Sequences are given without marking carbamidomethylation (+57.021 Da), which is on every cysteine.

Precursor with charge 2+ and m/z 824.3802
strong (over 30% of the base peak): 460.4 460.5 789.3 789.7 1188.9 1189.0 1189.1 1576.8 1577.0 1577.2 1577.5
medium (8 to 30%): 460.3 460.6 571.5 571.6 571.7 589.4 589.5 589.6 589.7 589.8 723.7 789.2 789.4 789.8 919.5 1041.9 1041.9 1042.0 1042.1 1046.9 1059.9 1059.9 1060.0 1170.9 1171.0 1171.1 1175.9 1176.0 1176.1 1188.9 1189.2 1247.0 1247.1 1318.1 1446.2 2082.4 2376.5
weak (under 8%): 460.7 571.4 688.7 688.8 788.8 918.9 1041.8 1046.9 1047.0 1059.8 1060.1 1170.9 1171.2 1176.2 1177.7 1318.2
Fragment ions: 460.4 y4, 571.6 y5-H2O, 589.6 y5, 688.7 y6, 723.7 y13^2+, 789.2 y14^2+, 789.7 y7, 918.9 y8, 1041.9 b10-H2O, 1046.9 y9, 1059.9 b10, 1170.9 b11-H2O, 1176.0 y10, 1188.9 b11, 1247.0 y11, 1318.1 y12, 1577.0 y14
Likeliest peptide: AMQAAEQETVEPDTK
Conf.: 0.99
Modified residues: none | Chemical formula: C67H110N18O28S | Theoretical neutral mass: 1646.7458 Da | Mass error: +0.0 ppm | Residues whose order the peaks leave open: P12-K15

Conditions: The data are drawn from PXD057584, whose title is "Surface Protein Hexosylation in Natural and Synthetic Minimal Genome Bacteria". Species in the dataset: Mycoplasmoides genitalium G37 and Mycoplasma mycoides subsp. capri str. GM12. Conditions of this sample: strain: JCVI-Syn3A; material: membrane-enriched cell fraction; genotype: synthetic minimal genome; medium: SP4 medium with 3 mg/mL maltose; time: stationary phase; extract: trypsin/Lys-C digest, C18 cleanup. Proteolysis was carried out with trypsin. Data were collected on LTQ Orbitrap Velos Pro. MS2 resolution: low (0.5 m/z tolerance).